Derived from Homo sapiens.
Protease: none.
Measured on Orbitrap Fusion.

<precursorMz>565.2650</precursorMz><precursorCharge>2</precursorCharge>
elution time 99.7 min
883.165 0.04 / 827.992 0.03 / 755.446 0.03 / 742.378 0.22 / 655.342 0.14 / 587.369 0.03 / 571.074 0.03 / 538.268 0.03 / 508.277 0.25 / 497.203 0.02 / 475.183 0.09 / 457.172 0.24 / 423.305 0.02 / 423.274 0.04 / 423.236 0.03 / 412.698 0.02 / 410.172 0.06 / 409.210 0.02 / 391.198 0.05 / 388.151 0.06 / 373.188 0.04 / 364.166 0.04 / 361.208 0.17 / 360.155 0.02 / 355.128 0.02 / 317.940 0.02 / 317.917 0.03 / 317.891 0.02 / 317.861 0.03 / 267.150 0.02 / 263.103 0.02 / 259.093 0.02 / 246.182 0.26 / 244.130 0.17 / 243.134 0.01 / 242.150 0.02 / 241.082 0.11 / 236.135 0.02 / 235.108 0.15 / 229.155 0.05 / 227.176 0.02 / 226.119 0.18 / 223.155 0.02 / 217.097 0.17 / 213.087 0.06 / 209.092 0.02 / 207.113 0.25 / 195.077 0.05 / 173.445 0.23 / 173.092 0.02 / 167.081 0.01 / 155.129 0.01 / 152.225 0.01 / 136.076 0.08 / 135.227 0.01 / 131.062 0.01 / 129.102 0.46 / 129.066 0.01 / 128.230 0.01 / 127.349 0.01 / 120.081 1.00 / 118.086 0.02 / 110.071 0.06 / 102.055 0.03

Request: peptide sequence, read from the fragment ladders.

The precursor ion (m/z 565.2650, charge 2+) has a neutral mass of 1128.515 Da.

Reading from the C-terminal end, the y series starts at water plus a proton (19.018):
y1 118.086: +99.068 = V
y2 246.182: +128.096 = K
y3 361.208: +115.026 = D
y4 508.277: +147.069 = F
y5 655.342: +147.065 = F
y6 742.378: +87.036 = S
Last y ion to whole peptide (MH+): 387.14 = a stretch of undetermined residues

Reading from the N-terminal end, the b series starts at a proton (1.007):
b2 241.082: +240.075 = tentatively C + H, order unknown
b3 388.151: +147.069 = F
b4 475.183: +87.032 = S

Putting the steps together: {240.075}FSFFDKV. This is not a full sequence.

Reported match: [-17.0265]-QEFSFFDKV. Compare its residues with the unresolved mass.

240.075 Da is [-17.0265]-QE, whose residues add up to 240.075.
The peptide's calculated mass is 1128.513 Da.

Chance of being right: 99%
Ion assignments: y1+ = 118.086 | y2+ = 246.182 | y3+ = 361.208 | y4+ = 508.277 | y5+ = 655.342 | y6+ = 742.378 | b2+ = 241.082 | b3+ = 388.151 | b4+ = 475.183 | y2-NH3+ = 229.155 | b4-H2O+ = 457.172 | a2+ = 213.087 | a3+ = 360.155 | int. FS-CO = 207.113 | int. FS-H2O = 217.097 | int. FS = 235.108 | int. DK = 244.130 | int. FD = 263.103 | int. FDK = 391.198 | int. FFD = 410.172 | int. SFFD = 497.203 | int. FFDK = 538.268 | immonium E = 102.055 | immonium F = 120.081